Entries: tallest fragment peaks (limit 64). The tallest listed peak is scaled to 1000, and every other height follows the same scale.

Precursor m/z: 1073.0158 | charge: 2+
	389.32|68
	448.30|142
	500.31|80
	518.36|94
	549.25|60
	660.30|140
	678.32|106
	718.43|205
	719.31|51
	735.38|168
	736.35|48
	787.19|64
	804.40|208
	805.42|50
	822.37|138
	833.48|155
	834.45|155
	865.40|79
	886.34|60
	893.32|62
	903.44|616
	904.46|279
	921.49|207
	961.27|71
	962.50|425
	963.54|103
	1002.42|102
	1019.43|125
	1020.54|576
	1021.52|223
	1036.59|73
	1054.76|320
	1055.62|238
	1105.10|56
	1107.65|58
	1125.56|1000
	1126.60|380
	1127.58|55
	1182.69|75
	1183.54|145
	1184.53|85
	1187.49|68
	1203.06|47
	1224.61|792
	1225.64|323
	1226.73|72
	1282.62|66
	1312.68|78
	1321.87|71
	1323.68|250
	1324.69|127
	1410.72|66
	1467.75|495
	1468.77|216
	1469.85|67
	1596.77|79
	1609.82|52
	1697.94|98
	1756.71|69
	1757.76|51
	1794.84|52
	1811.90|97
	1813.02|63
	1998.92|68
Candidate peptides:
* [Carbamidomethyl]-IYNTEGSVVYEDSLELEK [75%]
Measured neutral mass: 2144.017 Da
Ion assignments:
	389.32|68 y3+
	448.30|142 b3+
	500.31|80 y4-H2O+
	518.36|94 y4+
	549.25|60 b4+
	660.30|140 b5-H2O+
	678.32|106 b5+
	718.43|205 y6+
	719.31|51 y6+ M+1
	735.38|168 b6+
	736.35|48 b6+ M+1
	787.19|64 none
	804.40|208 b7-H2O+
	805.42|50 none
	822.37|138 b7+
	833.48|155 y7+
	834.45|155 none
	865.40|79 none
	886.34|60 none
	893.32|62 a8+
	903.44|616 b8-H2O+
	904.46|279 none
	921.49|207 b8+
	961.27|71 none
	962.50|425 y8+
	963.54|103 y8+ M+1
	1002.42|102 b9-H2O+
	1019.43|125 none
	1020.54|576 b9+
	1021.52|223 b9+ M+1
	1036.59|73 none
	1054.76|320 none
	1055.62|238 none
	1105.10|56 none
	1107.65|58 y9-H2O+
	1125.56|1000 y9+
	1126.60|380 y9+ M+1
	1127.58|55 none
	1182.69|75 none
	1183.54|145 b10+
	1184.53|85 b10+ M+1
	1187.49|68 none
	1203.06|47 none
	1224.61|792 y10+
	1225.64|323 y10+ M+1
	1226.73|72 none
	1282.62|66 none
	1312.68|78 b11+
	1321.87|71 none
	1323.68|250 y11+
	1324.69|127 y11+ M+1
	1410.72|66 none
	1467.75|495 y13+
	1468.77|216 y13+ M+1
	1469.85|67 none
	1596.77|79 y14+
	1609.82|52 b14-H2O+
	1697.94|98 y15+
	1756.71|69 b15+
	1757.76|51 b15+ M+1
	1794.84|52 y16-NH3+
	1811.90|97 y16+
	1813.02|63 y16+ M+1
	1998.92|68 b17+

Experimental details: The specimen is from Saccharomyces cerevisiae. The sample: material: Snf2-GFP affinity purification; extract: GFP nanobody pull-down, in-gel trypsin digest. Proteins were digested with trypsin. Source instrument: Orbitrap Fusion. Expect fragment mass errors of up to 0.5 m/z.